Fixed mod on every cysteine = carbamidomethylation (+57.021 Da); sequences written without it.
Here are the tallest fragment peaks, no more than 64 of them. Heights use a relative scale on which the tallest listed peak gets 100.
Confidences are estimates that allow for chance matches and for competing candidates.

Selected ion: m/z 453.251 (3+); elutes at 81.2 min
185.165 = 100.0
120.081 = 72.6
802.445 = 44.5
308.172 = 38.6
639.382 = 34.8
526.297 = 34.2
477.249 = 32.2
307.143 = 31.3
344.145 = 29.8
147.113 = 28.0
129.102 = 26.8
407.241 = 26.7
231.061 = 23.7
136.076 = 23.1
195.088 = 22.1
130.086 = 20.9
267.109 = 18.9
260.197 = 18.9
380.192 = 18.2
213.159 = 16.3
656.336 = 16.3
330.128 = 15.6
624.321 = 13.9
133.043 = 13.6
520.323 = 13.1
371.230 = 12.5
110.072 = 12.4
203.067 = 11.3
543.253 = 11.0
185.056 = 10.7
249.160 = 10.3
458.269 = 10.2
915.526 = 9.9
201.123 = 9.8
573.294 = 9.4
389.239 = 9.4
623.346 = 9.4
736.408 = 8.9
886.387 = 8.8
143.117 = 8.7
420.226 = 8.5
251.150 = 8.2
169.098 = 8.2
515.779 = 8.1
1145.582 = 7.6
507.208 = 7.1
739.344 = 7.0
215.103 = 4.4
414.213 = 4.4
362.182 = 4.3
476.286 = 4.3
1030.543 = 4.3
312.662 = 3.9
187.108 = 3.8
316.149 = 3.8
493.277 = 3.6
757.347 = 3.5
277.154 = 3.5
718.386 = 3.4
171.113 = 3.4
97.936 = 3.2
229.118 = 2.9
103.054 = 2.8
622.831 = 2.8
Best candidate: LVDDLYLHELK, near certain
Modified residues: none
Formula: C63H100N14O19
Theoretical neutral mass: 1356.7289 Da
Matched intensity: 62%
Bond coverage: 10 of 10
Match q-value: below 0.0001
Observed mass: 1356.731 Da
Interpreted peaks: 110.072 -> imm H | 129.102 -> y1-H2O+ | 130.086 -> y1-NH3+ | 136.076 -> imm Y | 147.113 -> y1+ | 185.165 -> a2+ | 187.108 -> internal VD-CO | 201.123 -> internal DL-CO | 203.067 -> internal DD-CO | 213.159 -> b2+ | 215.103 -> internal VD | 229.118 -> internal DL | 231.061 -> internal DD | 249.160 -> internal LY-CO | 251.150 -> internal LH | 260.197 -> y2+ | 267.109 -> internal HE | 277.154 -> internal LY | 330.128 -> internal VDD | 344.145 -> internal DDL | 362.182 -> internal LHE-H2O | 371.230 -> y3-H2O+ | 380.192 -> internal LHE | 389.239 -> y3+ | 414.213 -> internal YLH | 458.269 -> y7++ | 493.277 -> internal LHEL | 507.208 -> internal DDLY | 515.779 -> y8++ | 526.297 -> y4+ | 543.253 -> internal YLHE | 573.294 -> y9++ | 622.831 -> y10++ | 639.382 -> y5+ | 802.445 -> y6+ | 915.526 -> y7+ | 1145.582 -> y9+

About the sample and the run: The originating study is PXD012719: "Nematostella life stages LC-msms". The material is from Nematostella vectensis. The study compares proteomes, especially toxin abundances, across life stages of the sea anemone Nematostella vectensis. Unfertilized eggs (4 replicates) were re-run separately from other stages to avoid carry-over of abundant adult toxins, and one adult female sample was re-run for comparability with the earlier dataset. Digest: trypsin. Mass spectrometer Q Exactive, fragmentation HCD.